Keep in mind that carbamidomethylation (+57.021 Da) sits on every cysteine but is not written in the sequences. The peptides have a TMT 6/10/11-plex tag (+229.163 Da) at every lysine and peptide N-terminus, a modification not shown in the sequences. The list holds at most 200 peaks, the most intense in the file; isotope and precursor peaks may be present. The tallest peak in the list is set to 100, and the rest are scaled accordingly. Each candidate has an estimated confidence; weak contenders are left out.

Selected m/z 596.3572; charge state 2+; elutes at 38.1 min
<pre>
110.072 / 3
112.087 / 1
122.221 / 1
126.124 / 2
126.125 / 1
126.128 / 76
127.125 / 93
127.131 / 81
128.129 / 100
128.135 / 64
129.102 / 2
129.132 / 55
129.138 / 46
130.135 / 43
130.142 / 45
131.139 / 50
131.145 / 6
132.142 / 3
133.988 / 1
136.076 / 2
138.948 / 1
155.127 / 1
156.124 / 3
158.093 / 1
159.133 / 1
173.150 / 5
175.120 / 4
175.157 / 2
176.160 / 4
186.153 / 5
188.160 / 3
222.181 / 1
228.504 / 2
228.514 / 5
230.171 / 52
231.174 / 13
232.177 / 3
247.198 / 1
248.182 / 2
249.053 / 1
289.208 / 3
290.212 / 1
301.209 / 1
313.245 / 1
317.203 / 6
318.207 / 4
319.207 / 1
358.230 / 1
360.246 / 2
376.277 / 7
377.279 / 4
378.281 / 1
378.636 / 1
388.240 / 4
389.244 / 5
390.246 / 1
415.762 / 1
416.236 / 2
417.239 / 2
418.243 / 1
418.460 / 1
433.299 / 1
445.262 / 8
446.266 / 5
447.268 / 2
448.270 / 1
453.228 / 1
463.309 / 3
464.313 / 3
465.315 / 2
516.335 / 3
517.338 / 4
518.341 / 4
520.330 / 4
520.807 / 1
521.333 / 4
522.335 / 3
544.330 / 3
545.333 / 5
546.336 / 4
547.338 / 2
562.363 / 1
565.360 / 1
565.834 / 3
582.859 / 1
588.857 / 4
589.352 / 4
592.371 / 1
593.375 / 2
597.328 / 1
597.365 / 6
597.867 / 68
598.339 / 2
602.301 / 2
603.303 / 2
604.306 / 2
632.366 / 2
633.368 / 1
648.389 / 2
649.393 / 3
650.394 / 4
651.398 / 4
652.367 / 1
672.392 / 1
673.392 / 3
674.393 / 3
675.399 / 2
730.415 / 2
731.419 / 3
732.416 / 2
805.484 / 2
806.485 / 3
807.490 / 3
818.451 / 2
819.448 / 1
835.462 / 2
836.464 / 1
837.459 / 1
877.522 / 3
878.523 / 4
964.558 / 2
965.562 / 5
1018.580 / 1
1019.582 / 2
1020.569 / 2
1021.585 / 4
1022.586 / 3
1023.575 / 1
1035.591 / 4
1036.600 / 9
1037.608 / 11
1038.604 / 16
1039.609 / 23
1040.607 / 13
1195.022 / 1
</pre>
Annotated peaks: y1 at 376.28, y2 at 463.31, y3 at 520.33, y4 at 648.39, b1 at 317.20, b2 at 388.24, b3 at 445.26, b4 at 544.33, b5 at 672.39, a1 at 289.21, a2 at 360.25, a4 at 516.34, intact tag at 230.17, reporter ion at 126.12, reporter ion at 126.13, reporter ion at 126.13, reporter ion at 127.13, reporter ion at 127.13, reporter ion at 128.13, reporter ion at 128.14, reporter ion at 129.13, reporter ion at 129.14, reporter ion at 130.14, reporter ion at 130.14, reporter ion at 131.14, reporter ion at 131.15, reporter ion+i at 132.14, intact tag+i at 231.17, intact tag+2i at 232.18, a1+i at 290.21
Proposed peptide: SAGVQGSK
Certainty: high
Modifications: only the fixed ones
Molecular formula: C45[13C]8H92N12[15N]2O16
Explained intensity: 68%
Bonds covered: 7 of 7
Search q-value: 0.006
Source protein: Large ribosomal subunit protein eL24B (RPL24B, P24000)
Protein's organism: Saccharomyces cerevisiae
Residues the ladder does not order: none

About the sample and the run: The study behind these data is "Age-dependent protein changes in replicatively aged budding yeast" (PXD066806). Sample: Saccharomyces cerevisiae. Recorded for this sample: strain: BY4743 (diploid); material: isolated nuclei. Peptides were generated by digestion with trypsin. Instrument | Q Exactive.